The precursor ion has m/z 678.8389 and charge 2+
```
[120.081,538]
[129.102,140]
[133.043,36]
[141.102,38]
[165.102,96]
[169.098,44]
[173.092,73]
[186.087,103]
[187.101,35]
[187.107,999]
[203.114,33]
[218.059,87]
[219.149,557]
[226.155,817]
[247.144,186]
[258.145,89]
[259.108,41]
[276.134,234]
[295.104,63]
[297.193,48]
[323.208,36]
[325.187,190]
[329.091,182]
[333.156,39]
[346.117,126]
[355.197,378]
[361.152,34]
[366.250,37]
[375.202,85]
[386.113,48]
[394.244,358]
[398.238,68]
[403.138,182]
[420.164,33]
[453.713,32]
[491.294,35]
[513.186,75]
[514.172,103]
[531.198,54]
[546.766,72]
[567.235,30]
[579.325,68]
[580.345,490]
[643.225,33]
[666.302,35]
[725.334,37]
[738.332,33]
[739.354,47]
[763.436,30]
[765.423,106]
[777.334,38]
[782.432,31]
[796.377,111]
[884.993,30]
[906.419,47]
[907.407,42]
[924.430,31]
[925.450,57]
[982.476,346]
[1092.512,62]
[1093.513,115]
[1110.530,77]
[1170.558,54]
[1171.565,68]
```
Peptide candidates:
#1 VFQGC[+57.0215]GQPKPAPA 99%
Modified residues: carbamidomethylation on C5 | Formula: C60H93N17O17S | Theoretical neutral mass: 1355.6656 Da | Mass error: -1.7 ppm | Bonds covered: 8 of 12 | Source protein: Glypican-6 (GPC6, Q9Y625) | Protein positions: 337-349 | Taxon: Homo sapiens
Peak labels: {"187.107": "y2 +PA", "258.145": "y3 +A", "355.197": "y4 +P", "580.345": "y6 +PK", "765.423": "y8 +GQ", "925.450": "y9 +C[+57.0215]", "982.476": "y10 +G", "1110.530": "y11 +Q", "247.144": "b2 +VF", "375.202": "b3 +Q", "777.334": "b7", "169.098": "y2-H2O", "1093.513": "y11-NH3", "219.149": "a2", "186.087": "int QG", "218.059": "int GC[+57.0215]", "226.155": "int PK", "276.134": "int FQ", "297.193": "int KPA", "323.208": "int PKP", "333.156": "int FQG", "346.117": "int QGC[+57.0215]", "394.244": "int PKPA", "403.138": "int QGC[+57.0215]G", "491.294": "int PKPAP", "120.081": "imm F", "133.043": "imm C(cam)"}

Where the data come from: Sample organism: Homo sapiens. Sample conditions: clinical group: histologically normal; time: adult; material: gallbladder; extract: basic reversed-phase peptide fractionation; method: basic reversed-phase fractionation, LTQ Orbitrap Elite; fraction: 06. Fragmentation | HCD.